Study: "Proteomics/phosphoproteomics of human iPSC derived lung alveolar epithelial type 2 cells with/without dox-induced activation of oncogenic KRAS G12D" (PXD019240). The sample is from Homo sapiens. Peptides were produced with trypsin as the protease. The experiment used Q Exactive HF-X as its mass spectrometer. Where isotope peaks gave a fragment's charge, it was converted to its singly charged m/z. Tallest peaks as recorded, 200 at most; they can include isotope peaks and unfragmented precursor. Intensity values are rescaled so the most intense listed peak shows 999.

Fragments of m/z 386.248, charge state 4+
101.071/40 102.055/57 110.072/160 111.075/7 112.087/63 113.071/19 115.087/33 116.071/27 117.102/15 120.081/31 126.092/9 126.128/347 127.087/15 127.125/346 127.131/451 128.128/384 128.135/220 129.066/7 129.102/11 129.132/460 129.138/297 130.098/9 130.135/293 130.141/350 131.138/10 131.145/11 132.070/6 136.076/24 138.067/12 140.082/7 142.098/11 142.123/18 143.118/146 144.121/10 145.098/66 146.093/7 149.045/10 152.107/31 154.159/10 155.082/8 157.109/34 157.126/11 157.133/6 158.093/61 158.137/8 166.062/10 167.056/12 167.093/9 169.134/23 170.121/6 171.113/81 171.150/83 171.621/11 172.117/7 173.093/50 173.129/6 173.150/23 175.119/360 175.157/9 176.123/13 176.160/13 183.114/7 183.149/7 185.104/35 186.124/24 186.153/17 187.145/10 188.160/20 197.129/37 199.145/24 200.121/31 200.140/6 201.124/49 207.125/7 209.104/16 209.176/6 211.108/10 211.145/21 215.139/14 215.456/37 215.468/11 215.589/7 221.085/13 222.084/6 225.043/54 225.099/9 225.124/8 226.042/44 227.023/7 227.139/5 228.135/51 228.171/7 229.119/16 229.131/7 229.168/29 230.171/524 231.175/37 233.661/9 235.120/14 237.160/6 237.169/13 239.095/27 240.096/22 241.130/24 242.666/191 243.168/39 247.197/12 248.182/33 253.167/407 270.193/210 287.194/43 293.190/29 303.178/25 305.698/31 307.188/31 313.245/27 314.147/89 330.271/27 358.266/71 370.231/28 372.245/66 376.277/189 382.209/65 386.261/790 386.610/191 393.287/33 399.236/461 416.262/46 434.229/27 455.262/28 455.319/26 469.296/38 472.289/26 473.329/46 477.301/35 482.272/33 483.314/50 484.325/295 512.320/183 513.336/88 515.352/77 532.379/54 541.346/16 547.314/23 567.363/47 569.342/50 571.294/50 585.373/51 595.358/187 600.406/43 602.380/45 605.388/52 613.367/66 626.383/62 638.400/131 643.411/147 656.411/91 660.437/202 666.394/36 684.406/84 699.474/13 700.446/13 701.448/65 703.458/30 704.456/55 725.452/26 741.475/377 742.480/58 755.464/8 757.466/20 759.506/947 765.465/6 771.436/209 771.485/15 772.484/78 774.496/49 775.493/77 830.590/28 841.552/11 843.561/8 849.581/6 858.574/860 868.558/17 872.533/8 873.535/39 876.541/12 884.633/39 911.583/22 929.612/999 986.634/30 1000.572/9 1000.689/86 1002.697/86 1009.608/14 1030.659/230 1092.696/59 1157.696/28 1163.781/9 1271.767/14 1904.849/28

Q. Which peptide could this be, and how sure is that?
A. IRELTAVVQK[TMT6plex]R (0.99)

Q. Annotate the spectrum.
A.
mz,ion
929.612,y(6)
759.506,y(4)
858.574,y(5)
230.171,tag ion
399.236,b(3)
129.132,reporter
127.131,reporter
253.167,b(2)-NH3
128.128,reporter
175.119,y(1)
130.141,reporter
126.128,reporter
127.125,reporter
129.138,reporter
484.325,a(4)
130.135,reporter
1030.659,y(7)
128.135,reporter
270.193,b(2)
660.437,y(3)
595.358,b(5)-H2O
512.320,b(4)
643.411,y(3)-NH3
143.118,internal AV-CO
656.411,a(6)
684.406,b(6)
171.150,internal VV-CO
171.113,internal AV
515.352,y(2)-NH3
613.367,b(5)
145.098,internal TA-CO
382.209,b(3)-NH3
112.087,Imm-R-NH3
158.093,y(1)-NH3
102.055,Imm-E
532.379,y(2)
585.373,a(5)
228.135,internal VQ
173.093,internal TA
101.071,Imm-Q
231.175,tag ion isotope
197.129,internal LT-H2O
666.394,b(6)-H2O
157.109,y(1)-H2O
307.188,b(5)²⁺
200.121,b(3)²⁺
199.145,internal VV
771.485,prec²⁺
215.139,internal LT
176.123,y(1) isotope
841.552,y(5)-NH3
131.145,reporter
187.145,internal LT-CO
144.121,internal AV-CO isotope
131.138,reporter
155.082,internal TA-H2O
172.117,internal AV isotope
765.465,b(7)-H2O
200.140,internal VQ-CO